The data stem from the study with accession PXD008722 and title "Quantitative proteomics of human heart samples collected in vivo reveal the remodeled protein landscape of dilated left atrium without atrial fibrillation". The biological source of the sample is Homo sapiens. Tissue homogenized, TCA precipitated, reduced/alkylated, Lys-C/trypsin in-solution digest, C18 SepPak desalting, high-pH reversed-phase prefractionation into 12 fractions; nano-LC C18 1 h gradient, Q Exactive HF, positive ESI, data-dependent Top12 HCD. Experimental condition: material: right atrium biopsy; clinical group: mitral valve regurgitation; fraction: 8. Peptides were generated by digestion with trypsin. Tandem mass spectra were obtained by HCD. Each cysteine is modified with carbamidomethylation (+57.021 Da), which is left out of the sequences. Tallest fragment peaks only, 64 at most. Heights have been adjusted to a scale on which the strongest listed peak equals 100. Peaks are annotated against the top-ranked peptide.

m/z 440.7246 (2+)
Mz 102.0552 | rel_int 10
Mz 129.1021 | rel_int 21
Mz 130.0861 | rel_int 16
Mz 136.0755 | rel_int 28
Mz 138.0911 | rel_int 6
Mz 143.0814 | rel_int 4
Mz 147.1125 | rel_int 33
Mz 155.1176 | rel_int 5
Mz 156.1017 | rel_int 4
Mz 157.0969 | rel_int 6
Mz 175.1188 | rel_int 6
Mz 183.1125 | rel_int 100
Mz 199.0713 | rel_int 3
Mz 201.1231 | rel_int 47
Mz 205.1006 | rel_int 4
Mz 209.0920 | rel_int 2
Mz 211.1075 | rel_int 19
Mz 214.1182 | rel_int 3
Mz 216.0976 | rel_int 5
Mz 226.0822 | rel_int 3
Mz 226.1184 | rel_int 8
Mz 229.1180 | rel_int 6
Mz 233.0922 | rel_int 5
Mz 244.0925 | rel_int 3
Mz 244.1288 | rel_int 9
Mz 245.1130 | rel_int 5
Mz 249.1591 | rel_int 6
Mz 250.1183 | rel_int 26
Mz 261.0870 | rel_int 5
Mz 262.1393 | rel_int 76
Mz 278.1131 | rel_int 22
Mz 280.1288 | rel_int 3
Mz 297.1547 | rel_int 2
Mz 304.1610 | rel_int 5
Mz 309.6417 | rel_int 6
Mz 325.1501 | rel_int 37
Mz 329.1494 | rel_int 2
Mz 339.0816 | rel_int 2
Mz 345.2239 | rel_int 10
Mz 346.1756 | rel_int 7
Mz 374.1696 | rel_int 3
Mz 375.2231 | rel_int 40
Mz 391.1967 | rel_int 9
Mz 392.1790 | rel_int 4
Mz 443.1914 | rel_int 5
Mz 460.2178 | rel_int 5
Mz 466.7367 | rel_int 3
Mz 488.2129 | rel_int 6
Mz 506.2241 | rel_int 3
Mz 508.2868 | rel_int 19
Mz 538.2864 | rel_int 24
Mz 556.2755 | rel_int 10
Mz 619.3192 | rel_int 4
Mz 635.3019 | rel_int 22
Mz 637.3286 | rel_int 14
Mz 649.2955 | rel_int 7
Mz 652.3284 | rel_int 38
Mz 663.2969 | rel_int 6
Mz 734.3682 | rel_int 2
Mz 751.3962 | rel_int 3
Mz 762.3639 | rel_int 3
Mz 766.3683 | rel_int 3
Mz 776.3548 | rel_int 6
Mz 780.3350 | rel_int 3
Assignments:
102.0552: a1
129.1021: y1-H2O
130.0861: y1-NH3
136.0755: Imm-Y
147.1125: y1
201.1231: a2
211.1075: b2-H2O
214.1182: internal-VN
229.1180: b2
244.1288: y2-H2O
245.1130: y2-NH3
250.1183: internal-NY-CO
262.1393: y2
278.1131: internal-NY
325.1501: b3-H2O
375.2231: y3
391.1967: internal-NYI
392.1790: internal-YID
488.2129: b4-H2O
506.2241: b4
538.2864: y4
635.3019: y5-NH3
652.3284: y5
734.3682: y6-NH3
751.3962: y6
Best candidate: EVNYIDK
Assignment confidence: 99%
Modifications: none; Precursor error: +1.0 ppm; Explained intensity: 63%; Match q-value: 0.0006; Protein match: Quinone oxidoreductase (CRYZ, Q08257); Taxon: Homo sapiens; Neutral mass: 879.435 Da; Order taken from the database: none